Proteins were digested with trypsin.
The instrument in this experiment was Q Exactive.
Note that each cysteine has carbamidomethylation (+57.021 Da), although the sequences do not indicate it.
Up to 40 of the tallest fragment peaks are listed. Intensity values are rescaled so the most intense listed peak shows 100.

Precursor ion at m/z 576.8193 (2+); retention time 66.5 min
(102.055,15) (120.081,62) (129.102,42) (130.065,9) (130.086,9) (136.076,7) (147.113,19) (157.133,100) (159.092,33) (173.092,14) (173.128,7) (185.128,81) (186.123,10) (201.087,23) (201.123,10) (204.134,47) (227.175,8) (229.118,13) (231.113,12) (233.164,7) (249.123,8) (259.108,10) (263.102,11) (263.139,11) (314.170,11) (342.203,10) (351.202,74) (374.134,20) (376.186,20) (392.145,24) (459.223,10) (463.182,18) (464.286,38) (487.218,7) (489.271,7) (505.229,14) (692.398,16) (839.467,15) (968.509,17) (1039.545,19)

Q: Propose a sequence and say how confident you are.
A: IAEFDILFGK
Conf.: 99%
Not ruled out: n/a

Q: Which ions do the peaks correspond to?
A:
102.055: imm. E
120.081: imm. F
129.102: y1-H2O
130.086: y1-NH3
147.113: y1
157.133: a2
173.092: internal AE-CO
185.128: b2
186.123: y2-H2O
201.087: internal AE
201.123: internal DI-CO
204.134: y2
227.175: internal IL
229.118: internal DI
263.102: internal FD
314.170: b3
342.203: internal DIL
351.202: y3
374.134: internal EFD-H2O
376.186: internal FDI
392.145: internal EFD
463.182: internal AEFD
464.286: y4
489.271: internal FDIL
505.229: internal EFDI
692.398: y6
839.467: y7
968.509: y8
1039.545: y9

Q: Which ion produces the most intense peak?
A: What appears at m/z 157.133 is a2, namely the first 2 residues (IA), charge 1+, minus CO.

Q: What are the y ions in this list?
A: y1, y2, y3, y4, y6, y7, y8 and y9.